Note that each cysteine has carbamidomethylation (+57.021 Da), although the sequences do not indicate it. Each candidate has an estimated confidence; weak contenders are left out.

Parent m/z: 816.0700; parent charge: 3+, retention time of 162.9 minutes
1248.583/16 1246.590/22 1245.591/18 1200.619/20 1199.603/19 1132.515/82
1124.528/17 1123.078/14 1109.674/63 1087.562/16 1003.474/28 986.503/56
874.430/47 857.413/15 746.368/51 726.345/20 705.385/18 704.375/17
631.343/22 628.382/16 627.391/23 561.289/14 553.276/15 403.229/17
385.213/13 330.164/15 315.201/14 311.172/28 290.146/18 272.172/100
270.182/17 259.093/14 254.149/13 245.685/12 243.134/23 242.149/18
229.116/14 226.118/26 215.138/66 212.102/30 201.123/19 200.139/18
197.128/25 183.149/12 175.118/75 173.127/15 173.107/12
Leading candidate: LKDIALGMQTEIEEQDDILDR isolated at M+1 (45%) / LKDIALGMQ[Deamidated]TEIEEQDDILDR (45%)
A deamidated peptide is hard to tell from a heavier isotope of the unmodified one.
From protein: Synaptosomal-associated protein 29 (SNAP29, O95721); Precursor neutral mass: 2445.188 Da (M+1 peak)
Fragment annotation for the leading candidate:
ion	m/z
y1 +R	175.118
y2 +D	290.146
y3 +L	403.229
y5 +DI	631.343
y6 +D	746.368
y7 +Q	874.430
y8 +E	1003.474
y9 +E	1132.515
y10 +I	1245.591
b11	1200.619
y3-18	385.213
y7-17	857.413
int(ALG)	242.149
y10 iso1	1246.590

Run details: organism=Homo sapiens. Conditions of this sample: material: saphenous vein tissue; clinical group: normal saphenous vein; extract: 4 M guanidine hydrochloride extract. Enzymatic digestion was performed using trypsin. The data were collected using HCD fragmentation.